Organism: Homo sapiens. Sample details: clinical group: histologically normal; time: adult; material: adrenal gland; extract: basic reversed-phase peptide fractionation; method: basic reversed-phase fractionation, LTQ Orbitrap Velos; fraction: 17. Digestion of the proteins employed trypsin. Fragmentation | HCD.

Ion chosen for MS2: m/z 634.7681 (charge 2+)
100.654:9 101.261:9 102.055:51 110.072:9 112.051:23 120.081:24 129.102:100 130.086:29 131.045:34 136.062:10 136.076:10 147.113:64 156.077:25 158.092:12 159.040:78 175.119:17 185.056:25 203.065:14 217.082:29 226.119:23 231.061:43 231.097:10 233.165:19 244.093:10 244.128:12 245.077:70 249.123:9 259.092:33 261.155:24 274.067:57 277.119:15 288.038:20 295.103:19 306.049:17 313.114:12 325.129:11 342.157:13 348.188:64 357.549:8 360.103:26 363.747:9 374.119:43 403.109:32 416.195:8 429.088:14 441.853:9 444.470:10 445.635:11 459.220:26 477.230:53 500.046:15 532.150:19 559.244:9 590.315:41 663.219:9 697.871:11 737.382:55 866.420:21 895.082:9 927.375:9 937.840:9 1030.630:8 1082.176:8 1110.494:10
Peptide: [+43.0058]-DDEEFIESNK (99%)
PTMs: carbamylation on the N-terminus | Calculated mass: 1267.5204 Da | Explained intensity: 65% | Bonds covered: 9 of 9 | From protein: Ceruloplasmin (CP, P00450) | Protein positions: 948-957 | Observed mass: 1267.522 Da | Residues the ladder does not order: none
Ions assigned:
- 147.11: y1
- 261.16: y2
- 348.19: y3
- 477.23: y4
- 590.32: y5
- 737.38: y6
- 866.42: y7
- 1110.49: y9
- 159.04: b1
- 274.07: b2
- 403.11: b3
- 532.15: b4
- 129.10: y1-18
- 130.09: y1-17
- 244.13: y2-17
- 459.22: y4-18
- 131.05: a1
- 217.08: int. ES
- 231.10: int. EE-28
- 245.08: int. DE
- 249.12: int. EF-28
- 259.09: int. EE
- 277.12: int. EF
- 374.12: int. DEE
- 102.06: immonium E
- 120.08: immonium F